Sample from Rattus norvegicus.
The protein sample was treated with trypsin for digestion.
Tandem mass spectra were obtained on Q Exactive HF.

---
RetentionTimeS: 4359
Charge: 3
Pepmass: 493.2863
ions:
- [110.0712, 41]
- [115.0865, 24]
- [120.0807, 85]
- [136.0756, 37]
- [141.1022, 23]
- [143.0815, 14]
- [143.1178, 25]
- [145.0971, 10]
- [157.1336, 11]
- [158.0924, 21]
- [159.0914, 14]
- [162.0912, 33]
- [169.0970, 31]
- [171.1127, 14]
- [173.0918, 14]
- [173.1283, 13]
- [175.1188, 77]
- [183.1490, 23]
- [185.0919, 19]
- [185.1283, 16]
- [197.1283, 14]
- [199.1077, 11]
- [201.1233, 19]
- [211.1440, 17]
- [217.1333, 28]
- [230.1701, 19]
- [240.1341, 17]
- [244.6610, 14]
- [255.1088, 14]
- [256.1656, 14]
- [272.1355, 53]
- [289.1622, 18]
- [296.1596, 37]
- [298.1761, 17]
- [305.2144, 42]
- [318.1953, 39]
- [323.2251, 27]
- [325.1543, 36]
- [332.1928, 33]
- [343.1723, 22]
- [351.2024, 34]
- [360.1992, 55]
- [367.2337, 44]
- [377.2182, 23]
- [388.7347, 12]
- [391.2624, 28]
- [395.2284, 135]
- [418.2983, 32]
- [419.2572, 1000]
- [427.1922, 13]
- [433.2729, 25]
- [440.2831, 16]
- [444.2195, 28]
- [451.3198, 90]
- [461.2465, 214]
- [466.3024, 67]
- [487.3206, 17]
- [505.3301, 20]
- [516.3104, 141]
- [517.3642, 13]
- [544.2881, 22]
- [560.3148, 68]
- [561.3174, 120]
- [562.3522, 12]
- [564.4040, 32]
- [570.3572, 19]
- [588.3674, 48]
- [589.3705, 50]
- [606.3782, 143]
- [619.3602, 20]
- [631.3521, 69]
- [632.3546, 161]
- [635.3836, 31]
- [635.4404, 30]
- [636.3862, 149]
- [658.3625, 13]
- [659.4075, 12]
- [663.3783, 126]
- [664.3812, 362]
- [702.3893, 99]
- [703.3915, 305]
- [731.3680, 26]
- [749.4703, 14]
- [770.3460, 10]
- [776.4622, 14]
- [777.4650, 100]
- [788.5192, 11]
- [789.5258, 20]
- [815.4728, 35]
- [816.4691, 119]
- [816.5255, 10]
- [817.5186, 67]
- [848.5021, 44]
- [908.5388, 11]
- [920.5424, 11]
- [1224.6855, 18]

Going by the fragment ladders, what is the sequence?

A precursor at m/z 493.2863 with charge 3+ means a neutral mass of 1476.837 Da.

Series: y; read from: C-terminus; start: water plus a proton (19.018):
y1 175.1188: +156.1010 = R
y2 289.1622: +114.0434 = N
y3 360.1992: +71.0370 = A
y4 461.2465: +101.0473 = T
y5 560.3148: +99.0683 = V
y6 631.3521: +71.0373 = A
y7 702.3893: +71.0372 = A
y8 815.4728: +113.0835 = L/I
The gap from the last y ion to the whole peptide (MH+) is 662.37, which corresponds to a gap, left open

b series, reading in from the N-terminus, initial value a proton (1.007):
b1 419.2572: +418.2499 = N with the terminal +304.21
b2 516.3104: +97.0532 = P
b3 663.3783: +147.0679 = F
b4 776.4622: +113.0839 = L/I

The sequence assigned to this spectrum is (+304.21)-NPFLAAVTANR, and its computed mass is 1476.837 Da. The mass differences alone cannot distinguish L from I.

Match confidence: near certain, 99%
Fragment annotation: 175.1188 y1 +R, 289.1622 y2 +N, 360.1992 y3 +A, 461.2465 y4 +T, 560.3148 y5 +V, 631.3521 y6 +A, 702.3893 y7 +A, 815.4728 y8 +L, 419.2572 b1 +(+304.21)-N, 516.3104 b2 +P, 663.3783 b3 +F, 776.4622 b4 +L, 158.0924 y1-NH3, 272.1355 y2-NH3, 343.1723 y3-NH3, 444.2195 y4-NH3, 391.2624 a1, 635.3836 a3, 115.0865 internal AA-CO, 143.0815 internal AA, 143.1178 internal AV-CO, 145.0971 internal TA-CO, 157.1336 internal LA-CO, 171.1127 internal AV, 173.0918 internal TA, 173.1283 internal VT-CO, 185.1283 internal LA, 201.1233 internal VT, 256.1656 internal LAA, 120.0807 imm. F, 305.2144 cleaved tag